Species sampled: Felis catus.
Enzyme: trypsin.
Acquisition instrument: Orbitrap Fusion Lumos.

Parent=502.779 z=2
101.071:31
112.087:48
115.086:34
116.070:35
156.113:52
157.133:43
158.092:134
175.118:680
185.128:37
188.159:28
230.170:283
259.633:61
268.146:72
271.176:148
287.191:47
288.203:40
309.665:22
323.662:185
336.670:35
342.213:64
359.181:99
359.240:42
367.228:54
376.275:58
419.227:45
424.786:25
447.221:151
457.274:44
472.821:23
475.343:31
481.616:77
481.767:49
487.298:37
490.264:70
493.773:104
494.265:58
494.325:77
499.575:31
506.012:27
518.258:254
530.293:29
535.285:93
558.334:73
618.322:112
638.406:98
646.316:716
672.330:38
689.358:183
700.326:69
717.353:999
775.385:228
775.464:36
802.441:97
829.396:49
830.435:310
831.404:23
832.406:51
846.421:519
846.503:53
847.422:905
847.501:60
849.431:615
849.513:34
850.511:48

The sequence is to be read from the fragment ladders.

Neutral mass 1003.543 Da (precursor m/z 502.779, 2+).

y series, C-terminal residue first, counted from water plus a proton (19.018):
y1 175.118: +156.100 = R
y2 288.203: +113.085 = L/I
y3 359.240: +71.037 = A
y4 487.298: +128.058 = Q
y5 558.334: +71.036 = A
Subtracting the last y ion from MH+: 446.22 = maybe C(+57.02) + G, after taking off the terminal +229.16; order not shown

Beginning at a proton (1.007), read the b ions from the N-terminus:
b1 287.191: +286.184 = G with the terminal +229.16
b2 447.221: +160.030 = C(+57.02)
b3 518.258: +71.037 = A
b4 646.316: +128.058 = Q
b5 717.353: +71.037 = A
b6 830.435: +113.082 = L/I
Remaining mass between the last b ion and MH+ - H2O: 156.11 = R

[+229.1629]-GC[+57.0215]AQALR matches; calculated mass 1003.544 Da. Telling L from I takes more than these masses.

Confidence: confident, 99%
Peaks accounted for:
101.071 Q immonium
112.087 R-17 immonium
157.133 int(AL-28)
158.092 y1-17
175.118 y1
185.128 int(AL)
230.170 intact tag
271.176 y2-17
287.191 b1
288.203 y2
342.213 y3-17
359.240 y3
419.227 a2
447.221 b2
487.298 y4
490.264 a3
493.773 precursor-18(2+)
494.265 precursor-17(2+)
518.258 b3
558.334 y5
618.322 a4
646.316 b4
689.358 a5
700.326 b5-17
717.353 b5
802.441 a6
830.435 b6